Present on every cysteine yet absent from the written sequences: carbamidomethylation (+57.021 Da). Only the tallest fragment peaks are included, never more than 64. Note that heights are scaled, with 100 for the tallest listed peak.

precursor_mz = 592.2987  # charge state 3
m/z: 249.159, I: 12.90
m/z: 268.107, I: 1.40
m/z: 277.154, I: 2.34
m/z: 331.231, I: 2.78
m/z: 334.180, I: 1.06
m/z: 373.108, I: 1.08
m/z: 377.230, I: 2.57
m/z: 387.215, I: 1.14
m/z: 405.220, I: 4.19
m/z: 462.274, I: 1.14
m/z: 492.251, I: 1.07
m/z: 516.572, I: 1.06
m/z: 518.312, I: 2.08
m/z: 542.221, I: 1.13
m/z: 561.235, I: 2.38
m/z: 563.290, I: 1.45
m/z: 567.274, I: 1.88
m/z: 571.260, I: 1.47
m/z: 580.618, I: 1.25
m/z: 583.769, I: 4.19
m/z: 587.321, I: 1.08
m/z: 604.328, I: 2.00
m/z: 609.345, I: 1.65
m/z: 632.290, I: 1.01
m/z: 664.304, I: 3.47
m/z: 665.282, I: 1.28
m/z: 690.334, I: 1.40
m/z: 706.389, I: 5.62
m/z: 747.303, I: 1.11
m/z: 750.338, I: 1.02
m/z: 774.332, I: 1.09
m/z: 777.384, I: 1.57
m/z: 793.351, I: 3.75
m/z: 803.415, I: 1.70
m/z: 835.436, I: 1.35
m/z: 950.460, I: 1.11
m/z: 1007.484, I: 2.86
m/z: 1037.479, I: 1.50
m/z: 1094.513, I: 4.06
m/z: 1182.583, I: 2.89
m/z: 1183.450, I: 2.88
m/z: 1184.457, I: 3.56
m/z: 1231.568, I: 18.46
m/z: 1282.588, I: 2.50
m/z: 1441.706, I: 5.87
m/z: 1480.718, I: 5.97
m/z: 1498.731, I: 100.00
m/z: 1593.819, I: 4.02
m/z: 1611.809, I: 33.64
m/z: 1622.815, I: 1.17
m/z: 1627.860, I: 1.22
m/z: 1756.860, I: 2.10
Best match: YLGPLHSGDEPFMLAK - 0.99
Modified residues: none
Formula: C82H123N19O23S
Theoretical neutral mass: 1773.8760 Da
Error: -1.0 ppm
Intensity explained: 79%
Bond coverage: 12 of 15
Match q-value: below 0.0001
Taxon: Akkermansia muciniphila
Neutral mass: 1773.874 Da
Order taken from the database: P4-L5, L14-K16
Matched peaks: y3 +LAK = 331.231, y4 +M = 462.274, y5 +F = 609.345, y6 +P = 706.389, y7 +E = 835.436, y8 +D = 950.460, y9 +G = 1007.484, y10 +S = 1094.513, y11 +H = 1231.568, y13 +PL = 1441.706, y14 +G = 1498.731, y15 +L = 1611.809, b2 +YL = 277.154, b3 +G = 334.180, b11(2+) = 583.769, y14-H2O = 1480.718, y15-H2O = 1593.819, a2 = 249.159, internal GPLH = 405.220, internal PLHSG = 492.251

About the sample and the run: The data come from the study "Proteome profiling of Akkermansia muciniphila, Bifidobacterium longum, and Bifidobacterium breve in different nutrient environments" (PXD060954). The biological source of the sample is Akkermansia muciniphila ATCC BAA-835. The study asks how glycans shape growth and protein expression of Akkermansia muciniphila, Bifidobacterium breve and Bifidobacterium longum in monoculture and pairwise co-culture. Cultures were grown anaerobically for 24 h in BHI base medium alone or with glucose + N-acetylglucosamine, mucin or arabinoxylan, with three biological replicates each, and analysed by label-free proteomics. Conditions of this sample: strain: ATCC BAA-835; treatment: monoculture; medium: BHI base medium; material: cell pellet; time: 24 h. The proteins underwent trypsin digestion. MS instrument: timsTOF Pro.